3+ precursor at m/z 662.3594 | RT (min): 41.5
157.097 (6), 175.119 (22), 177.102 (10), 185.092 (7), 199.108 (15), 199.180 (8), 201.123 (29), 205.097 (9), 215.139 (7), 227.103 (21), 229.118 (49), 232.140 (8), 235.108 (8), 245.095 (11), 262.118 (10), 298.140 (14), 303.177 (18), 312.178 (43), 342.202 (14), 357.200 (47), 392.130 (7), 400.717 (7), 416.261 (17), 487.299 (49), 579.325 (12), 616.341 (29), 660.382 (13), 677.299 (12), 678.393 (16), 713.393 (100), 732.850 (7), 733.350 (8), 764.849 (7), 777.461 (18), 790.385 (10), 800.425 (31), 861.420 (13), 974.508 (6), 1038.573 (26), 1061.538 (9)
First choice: IGAVHTVVFGGFSPEALAGR (99%)
Modified residues: none; Chemical formula: C91H141N25O25; Theoretical neutral mass: 1984.0530 Da; Error: +1.7 ppm; Matched intensity: 73%; Bonds covered: 13 of 19; Protein match: Acetyl-coenzyme A synthetase (acs, B6EN99); Observed mass: 1984.056 Da
Peak identities:
| m/z | ion |
|---|---|
| 157.097 | internal-SP-CO |
| 175.119 | y1 |
| 177.102 | internal-FG-CO |
| 185.092 | internal-SP |
| 199.108 | internal-PE-CO |
| 201.123 | internal-TV |
| 205.097 | internal-FG |
| 227.103 | internal-PE |
| 232.140 | y2 |
| 235.108 | internal-FS |
| 262.118 | internal-FGG |
| 298.140 | internal-PEA |
| 303.177 | y3 |
| 357.200 | y7++ |
| 400.717 | y8++ |
| 416.261 | y4 |
| 487.299 | y5 |
| 579.325 | b6 |
| 616.341 | y6 |
| 660.382 | b7-H2O |
| 678.393 | b7 |
| 713.393 | y7 |
| 777.461 | b8 |
| 800.425 | y8 |
| 1038.573 | b11 |
| 1061.538 | y11 |
Likely co-fragmented peptide: VEILPM[+15.9949]M[+15.9949]YLALSYDHR (3+), giving b2 229.118, y2 312.178, b3 342.202, y5 677.299, y6 790.385, y7 861.420, y8 974.508

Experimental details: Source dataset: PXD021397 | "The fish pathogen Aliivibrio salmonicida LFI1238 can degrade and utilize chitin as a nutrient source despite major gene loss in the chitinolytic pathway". Sample from Aliivibrio salmonicida LFI1238. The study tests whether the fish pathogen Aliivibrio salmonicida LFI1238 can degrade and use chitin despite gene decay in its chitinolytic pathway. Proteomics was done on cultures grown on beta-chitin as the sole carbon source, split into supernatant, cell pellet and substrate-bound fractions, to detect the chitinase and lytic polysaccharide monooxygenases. Sample details: strain: LFI1238; medium: minimal medium with 1% beta-chitin as sole carbon source; time: mid-exponential phase. Proteolysis: trypsin. The instrument was Q Exactive, and the fragmentation method was HCD.